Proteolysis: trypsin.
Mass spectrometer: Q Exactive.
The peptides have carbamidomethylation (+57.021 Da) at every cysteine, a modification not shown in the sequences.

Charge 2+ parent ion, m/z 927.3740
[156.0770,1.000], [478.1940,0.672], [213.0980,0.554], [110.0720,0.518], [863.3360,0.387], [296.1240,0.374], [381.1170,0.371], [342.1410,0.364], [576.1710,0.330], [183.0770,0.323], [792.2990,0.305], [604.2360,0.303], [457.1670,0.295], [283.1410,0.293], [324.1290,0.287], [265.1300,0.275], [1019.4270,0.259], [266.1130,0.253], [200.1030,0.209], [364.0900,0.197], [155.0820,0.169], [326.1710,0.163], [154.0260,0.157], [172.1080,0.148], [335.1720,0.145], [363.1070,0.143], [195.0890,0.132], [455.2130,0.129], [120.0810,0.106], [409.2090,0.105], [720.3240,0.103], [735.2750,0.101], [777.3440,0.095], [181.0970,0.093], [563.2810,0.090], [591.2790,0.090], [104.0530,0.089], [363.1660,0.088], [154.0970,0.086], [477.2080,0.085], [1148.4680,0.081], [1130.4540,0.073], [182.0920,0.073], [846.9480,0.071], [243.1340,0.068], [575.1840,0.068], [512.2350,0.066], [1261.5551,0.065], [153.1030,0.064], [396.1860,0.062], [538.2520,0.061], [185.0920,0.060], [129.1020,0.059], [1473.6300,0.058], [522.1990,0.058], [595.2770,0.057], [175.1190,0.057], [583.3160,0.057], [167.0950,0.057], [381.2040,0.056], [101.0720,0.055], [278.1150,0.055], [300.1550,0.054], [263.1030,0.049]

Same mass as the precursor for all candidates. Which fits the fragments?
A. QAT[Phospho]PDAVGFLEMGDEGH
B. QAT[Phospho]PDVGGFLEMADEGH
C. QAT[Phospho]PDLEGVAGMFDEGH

C (QAT[Phospho]PDLEGVAGMFDEGH). Matched b and y ions: 9 for A, 9 for B and 14 for C.

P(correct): 0.99
Fragment assignments:
* 156.0770 = y1
* 213.0980 = y2
* 110.0720 = immonium H
* 863.3360 = y8
* 381.1170 = b3
* 342.1410 = y3
* 576.1710 = b5-NH3
* 183.0770 = b2-NH3
* 792.2990 = y7
* 604.2360 = y5
* 457.1670 = y4
* 283.1410 = b3-H3PO4
* 324.1290 = y3-H2O
* 1019.4270 = y10
* 200.1030 = b2
* 364.0900 = b3-NH3
* 326.1710 = int. PDL
* 172.1080 = a2
* 363.1070 = b3-H2O
* 195.0890 = y2-H2O
* 455.2130 = int. PDLE
* 120.0810 = immonium F
* 735.2750 = y6
* 104.0530 = immonium M
* 1148.4680 = y11
* 1130.4540 = y11-H2O
* 182.0920 = b2-H2O
* 243.1340 = int. LE
* 575.1840 = b5-H2O
* 512.2350 = int. PDLEG
* 1261.5551 = y12
* 1473.6300 = y14
* 101.0720 = a1
* 300.1550 = int. LEG
* 263.1030 = int. FD